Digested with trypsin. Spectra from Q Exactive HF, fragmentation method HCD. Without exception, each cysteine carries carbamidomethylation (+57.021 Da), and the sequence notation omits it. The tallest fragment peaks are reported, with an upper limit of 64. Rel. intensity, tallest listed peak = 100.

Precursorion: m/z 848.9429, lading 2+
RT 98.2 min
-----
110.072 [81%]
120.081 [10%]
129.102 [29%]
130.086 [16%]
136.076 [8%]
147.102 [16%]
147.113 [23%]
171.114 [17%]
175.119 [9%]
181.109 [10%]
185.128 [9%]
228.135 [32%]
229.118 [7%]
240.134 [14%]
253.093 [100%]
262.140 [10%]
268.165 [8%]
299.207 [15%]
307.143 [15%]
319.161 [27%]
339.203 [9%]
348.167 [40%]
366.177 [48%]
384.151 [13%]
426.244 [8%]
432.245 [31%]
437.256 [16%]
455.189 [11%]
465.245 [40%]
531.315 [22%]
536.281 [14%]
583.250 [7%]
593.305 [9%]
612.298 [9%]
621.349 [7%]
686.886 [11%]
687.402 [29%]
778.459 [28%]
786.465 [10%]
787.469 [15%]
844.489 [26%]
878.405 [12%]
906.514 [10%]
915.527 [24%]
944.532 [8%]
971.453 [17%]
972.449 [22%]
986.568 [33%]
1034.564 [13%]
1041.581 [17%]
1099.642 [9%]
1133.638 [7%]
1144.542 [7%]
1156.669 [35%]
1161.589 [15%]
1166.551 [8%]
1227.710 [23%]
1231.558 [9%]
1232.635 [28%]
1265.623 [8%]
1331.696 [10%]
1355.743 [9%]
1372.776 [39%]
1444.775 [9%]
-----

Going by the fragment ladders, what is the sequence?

Neutral mass 1695.871 Da (precursor m/z 848.9429, 2+).

The y-ion series, read from the C-terminus, with a start of 19.018 (water plus a proton):
y1 147.113: +128.095 = K
y2 262.140: +115.027 = D
y3 319.161: +57.021 = G
y4 432.245: +113.084 = L/I
y5 531.315: +99.070 = V
y(n) 687.402: +156.087 = a gap consistent with R, or G + V
y(n) 786.465: +99.063 = V
y(n) 944.532: +158.067 = a gap consistent with A + S, or G + T
y(n) 1161.589: +217.057 = a gap consistent with C(+57.02) + G
y(n) 1232.635: +71.046 = A
y(n) 1331.696: +99.061 = V
y(n) 1444.775: +113.079 = L/I
What remains between the final y ion and the whole peptide (MH+)? 252.10 = a gap consistent with D + H

Beginning at a proton (1.007), read the b ions from the N-terminus:
b2 253.093: +252.086 = a gap consistent with D + H
b3 366.177: +113.084 = L/I
b4 465.245: +99.068 = V
b5 536.281: +71.036 = A
b6 593.305: +57.024 = G
b(n) 1166.551: +573.246 = a gap that this step does not resolve
b(n) 1265.623: +99.072 = V

Across the two ladders, b 593.305 to the complement of y 944.532: 160.05 = C(+57.02)

Reading, N- to C-terminus: [252.086]LVAGC[158.067]V[156.087]VLGDK (unresolved stretches are given as masses). Leu and Ile weigh the same, so both are written L.

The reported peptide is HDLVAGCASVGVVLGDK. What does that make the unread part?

The gap of 252.086 is HD, calculated 252.086.
The gap of 158.067 is AS, calculated 158.069.
The gap of 156.087 is GV, calculated 156.090.
Calculated mass 1695.861 Da; observed 1695.871 Da.

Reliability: 99%
Fragment matches: 147.113: y1; 262.140: y2; 319.161: y3; 432.245: y4; 531.315: y5; 687.402: y7; 786.465: y8; 437.256: y9++; 944.532: y10; 1161.589: y12; 1232.635: y13; 1331.696: y14; 1444.775: y15; 253.093: b2; 366.177: b3; 465.245: b4; 536.281: b5; 593.305: b6; 1166.551: b12; 1265.623: b13; 129.102: y1-H2O; 130.086: y1-NH3; 348.167: b3-H2O; 171.114: internal VA; 228.135: internal VAG; 229.118: internal DL; 110.072: immonium H